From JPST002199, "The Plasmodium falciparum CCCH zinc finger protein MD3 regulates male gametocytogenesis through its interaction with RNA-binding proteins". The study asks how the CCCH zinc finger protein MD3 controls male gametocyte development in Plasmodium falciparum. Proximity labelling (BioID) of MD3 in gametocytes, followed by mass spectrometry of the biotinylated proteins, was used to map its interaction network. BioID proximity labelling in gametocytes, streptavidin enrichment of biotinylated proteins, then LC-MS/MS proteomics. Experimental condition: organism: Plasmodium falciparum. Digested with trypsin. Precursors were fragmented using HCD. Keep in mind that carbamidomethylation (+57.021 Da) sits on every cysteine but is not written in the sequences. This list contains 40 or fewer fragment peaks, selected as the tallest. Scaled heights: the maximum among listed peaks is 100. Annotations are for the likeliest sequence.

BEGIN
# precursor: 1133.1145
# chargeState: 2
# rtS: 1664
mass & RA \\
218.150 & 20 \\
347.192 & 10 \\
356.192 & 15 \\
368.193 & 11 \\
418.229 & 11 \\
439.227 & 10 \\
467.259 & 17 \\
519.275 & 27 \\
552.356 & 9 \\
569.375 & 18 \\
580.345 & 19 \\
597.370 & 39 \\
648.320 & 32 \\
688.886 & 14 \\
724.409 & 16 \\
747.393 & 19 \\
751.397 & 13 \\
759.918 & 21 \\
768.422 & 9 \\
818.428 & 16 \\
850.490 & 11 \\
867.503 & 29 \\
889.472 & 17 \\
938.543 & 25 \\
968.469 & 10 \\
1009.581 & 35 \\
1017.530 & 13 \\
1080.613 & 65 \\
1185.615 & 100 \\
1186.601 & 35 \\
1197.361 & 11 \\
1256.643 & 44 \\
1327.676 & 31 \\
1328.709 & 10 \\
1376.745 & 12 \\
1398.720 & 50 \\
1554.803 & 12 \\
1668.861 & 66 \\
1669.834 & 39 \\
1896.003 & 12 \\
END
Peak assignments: 218.150 (y2) | 347.192 (y3) | 418.229 (y4) | 519.275 (y5) | 648.320 (y6) | 747.393 (y7) | 818.428 (y8) | 889.472 (y9) | 1017.530 (y11) | 1185.615 (y13) | 1256.643 (y14) | 1327.676 (y15) | 1398.720 (y16) | 1554.803 (y18) | 1668.861 (y20) | 1896.003 (y22) | 597.370 (b5) | 768.422 (b8) | 867.503 (b9) | 938.543 (b10) | 1009.581 (b11) | 1080.613 (b12) | 1376.745 (b16) | 688.886 (b16^2+) | 724.409 (b17^2+) | 759.918 (b18^2+) | 467.259 (b4-17) | 580.345 (b5-17) | 751.397 (b8-17) | 850.490 (b9-17) | 569.375 (a5) | 356.192 (int. LQN) | 368.193 (int. PAGAA) | 439.227 (int. PAGAAA)
Candidate: KLQNIGGGVAAAPAGAAAVETAEAK
Conf.: 99%
Error: +0.9 ppm
Matched intensity: 88%
Bonds covered: 17 of 24
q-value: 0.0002
Measured neutral mass: 2264.214 Da